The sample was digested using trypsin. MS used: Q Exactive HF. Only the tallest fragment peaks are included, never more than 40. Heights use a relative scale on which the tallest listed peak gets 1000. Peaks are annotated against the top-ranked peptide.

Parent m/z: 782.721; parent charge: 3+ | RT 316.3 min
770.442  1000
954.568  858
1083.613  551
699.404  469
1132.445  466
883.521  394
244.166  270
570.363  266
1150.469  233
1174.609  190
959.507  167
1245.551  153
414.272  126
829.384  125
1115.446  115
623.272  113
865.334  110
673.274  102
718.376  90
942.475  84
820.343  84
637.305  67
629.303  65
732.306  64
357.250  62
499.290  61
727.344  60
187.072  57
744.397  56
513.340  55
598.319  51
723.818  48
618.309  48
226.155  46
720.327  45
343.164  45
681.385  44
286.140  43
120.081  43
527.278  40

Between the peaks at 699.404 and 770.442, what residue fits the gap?
The peaks are 71.038 apart, matching alanine (A) with residue mass 71.037.

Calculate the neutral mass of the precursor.
By the relation M = (m/z − 1.00728) × 3, M is 2345.141 Da.

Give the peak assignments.
y2	244.166
y3	357.250
y4	414.272
y5	513.340
y6	570.363
y7	699.404
y8	770.442
y9	883.521
y10	954.568
y11	1083.613
b2	187.072
b3	286.140
b4	343.164
b7	673.274
b8	820.343
b11	1150.469
y2-H2O	226.155
b12-H2O	1245.551
imm F	120.081

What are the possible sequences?
#1 DAVGSNEFNDTLEALAEGVGLPK 99%

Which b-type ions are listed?
b2, b3, b4, b7, b8 and b11.